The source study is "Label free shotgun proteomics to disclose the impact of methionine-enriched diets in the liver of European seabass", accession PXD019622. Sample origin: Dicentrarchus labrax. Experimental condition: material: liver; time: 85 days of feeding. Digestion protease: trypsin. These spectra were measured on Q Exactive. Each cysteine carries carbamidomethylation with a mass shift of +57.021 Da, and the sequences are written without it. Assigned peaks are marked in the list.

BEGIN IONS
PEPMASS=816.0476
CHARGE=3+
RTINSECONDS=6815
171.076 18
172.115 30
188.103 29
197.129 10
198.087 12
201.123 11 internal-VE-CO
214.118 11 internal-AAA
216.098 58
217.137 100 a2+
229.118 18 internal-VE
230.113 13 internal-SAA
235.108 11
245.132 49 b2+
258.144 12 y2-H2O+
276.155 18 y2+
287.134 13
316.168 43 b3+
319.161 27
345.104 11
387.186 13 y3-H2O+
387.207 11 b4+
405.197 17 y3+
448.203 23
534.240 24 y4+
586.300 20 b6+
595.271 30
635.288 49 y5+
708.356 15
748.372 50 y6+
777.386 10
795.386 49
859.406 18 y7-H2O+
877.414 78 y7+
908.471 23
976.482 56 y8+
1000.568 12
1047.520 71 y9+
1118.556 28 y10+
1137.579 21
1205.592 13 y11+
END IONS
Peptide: MIAAAQYFNSGSSAAVELTEEEK (0.90)
Modifications: none
Mass error: -6.5 ppm
Matched intensity: 64%
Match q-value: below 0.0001
From protein: formyltetrahydrofolate dehydrogenase (aldh1l1, A0A8C4HCS5)
Residues: 341-363
Order not shown by the fragments: M1-I2, A5-Q6, Y7-S12, E22-K23